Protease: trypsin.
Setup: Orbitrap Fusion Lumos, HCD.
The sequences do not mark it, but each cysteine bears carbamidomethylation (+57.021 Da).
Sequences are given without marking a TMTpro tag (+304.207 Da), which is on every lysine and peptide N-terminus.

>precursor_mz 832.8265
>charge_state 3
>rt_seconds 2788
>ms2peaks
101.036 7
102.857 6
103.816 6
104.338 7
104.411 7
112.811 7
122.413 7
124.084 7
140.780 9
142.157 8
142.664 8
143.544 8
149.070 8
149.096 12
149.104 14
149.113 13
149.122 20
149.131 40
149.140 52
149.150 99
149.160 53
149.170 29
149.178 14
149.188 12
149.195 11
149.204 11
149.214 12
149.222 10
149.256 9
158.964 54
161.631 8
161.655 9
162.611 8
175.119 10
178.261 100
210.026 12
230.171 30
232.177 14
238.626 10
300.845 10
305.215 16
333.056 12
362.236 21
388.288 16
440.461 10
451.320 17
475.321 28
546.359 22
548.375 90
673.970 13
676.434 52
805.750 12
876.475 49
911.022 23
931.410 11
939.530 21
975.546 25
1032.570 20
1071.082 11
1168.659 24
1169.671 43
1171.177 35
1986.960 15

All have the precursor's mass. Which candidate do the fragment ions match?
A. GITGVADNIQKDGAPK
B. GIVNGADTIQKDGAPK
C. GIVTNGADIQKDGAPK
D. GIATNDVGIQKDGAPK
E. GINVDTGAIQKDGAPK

D (GIATNDVGIQKDGAPK). Matched b and y ions stand at 8 for A, 8 for B, 8 for C, 11 for D and 8 for E.

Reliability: 99%
What each peak is: 305.215 is intact tag, 362.236 is b1, 451.320 is y1, 475.321 is b2, 546.359 is b3, 548.375 is y2, 676.434 is y4, 876.475 is b6, 911.022 is b12^2, 939.530 is b13^2, 975.546 is b7, 1032.570 is b8